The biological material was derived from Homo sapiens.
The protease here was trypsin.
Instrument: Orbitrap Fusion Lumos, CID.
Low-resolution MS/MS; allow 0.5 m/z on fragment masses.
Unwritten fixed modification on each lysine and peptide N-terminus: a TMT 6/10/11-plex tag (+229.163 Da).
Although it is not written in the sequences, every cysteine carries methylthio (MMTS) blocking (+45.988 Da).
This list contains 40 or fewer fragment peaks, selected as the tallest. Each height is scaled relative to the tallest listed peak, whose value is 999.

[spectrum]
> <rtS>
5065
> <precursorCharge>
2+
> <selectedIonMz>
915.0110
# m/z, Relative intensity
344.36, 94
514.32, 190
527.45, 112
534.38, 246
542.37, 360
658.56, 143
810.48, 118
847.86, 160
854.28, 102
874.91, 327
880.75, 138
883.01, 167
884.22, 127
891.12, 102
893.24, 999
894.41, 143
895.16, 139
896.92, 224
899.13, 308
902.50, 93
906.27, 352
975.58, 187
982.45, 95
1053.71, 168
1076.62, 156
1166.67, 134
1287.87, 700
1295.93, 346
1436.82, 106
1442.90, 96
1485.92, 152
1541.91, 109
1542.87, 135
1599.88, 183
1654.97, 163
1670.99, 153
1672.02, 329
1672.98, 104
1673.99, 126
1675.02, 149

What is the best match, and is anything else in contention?
GGPTPNTGAALEFVLR (0.99)

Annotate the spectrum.
mz,ion
344.36,b2
514.32,a4
534.38,y4
542.37,b4
847.86,y7
906.27,precursor-H2O^2
975.58,y9
982.45,b9
1053.71,b10
1076.62,y10
1166.67,b11
1287.87,y12
1295.93,b12
1442.90,b13
1485.92,y14
1541.91,b14
1542.87,y15
1654.97,b15